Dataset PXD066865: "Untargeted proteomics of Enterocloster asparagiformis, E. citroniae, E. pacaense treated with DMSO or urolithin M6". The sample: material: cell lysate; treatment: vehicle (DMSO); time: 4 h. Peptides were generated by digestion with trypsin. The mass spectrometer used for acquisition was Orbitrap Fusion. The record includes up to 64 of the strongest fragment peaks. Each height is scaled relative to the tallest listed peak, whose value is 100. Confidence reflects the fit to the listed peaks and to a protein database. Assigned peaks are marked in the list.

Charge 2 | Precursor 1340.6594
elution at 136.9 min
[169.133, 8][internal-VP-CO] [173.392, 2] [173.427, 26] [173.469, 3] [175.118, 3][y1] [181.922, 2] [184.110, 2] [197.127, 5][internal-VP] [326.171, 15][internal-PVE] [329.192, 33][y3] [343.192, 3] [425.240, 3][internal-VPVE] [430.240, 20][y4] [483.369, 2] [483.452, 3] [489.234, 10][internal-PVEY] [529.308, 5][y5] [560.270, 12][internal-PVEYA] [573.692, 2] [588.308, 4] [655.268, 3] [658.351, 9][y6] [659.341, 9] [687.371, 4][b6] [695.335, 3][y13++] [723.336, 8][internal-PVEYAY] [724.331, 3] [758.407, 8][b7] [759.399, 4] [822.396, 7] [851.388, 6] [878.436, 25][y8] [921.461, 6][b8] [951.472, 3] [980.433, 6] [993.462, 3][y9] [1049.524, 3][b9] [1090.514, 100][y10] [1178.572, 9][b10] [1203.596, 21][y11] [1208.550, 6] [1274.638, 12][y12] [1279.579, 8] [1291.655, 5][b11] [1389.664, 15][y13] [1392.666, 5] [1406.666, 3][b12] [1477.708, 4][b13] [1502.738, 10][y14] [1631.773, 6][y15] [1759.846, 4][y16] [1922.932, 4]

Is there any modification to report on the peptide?
No, there is none to report.

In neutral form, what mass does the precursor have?
The calculation (m/z − 1.00728) × 2 returns 2679.304 Da.

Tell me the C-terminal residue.
R, arginine.

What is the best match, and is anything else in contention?
VVPVEYAYQELDALPDGYEVTPGR 0.99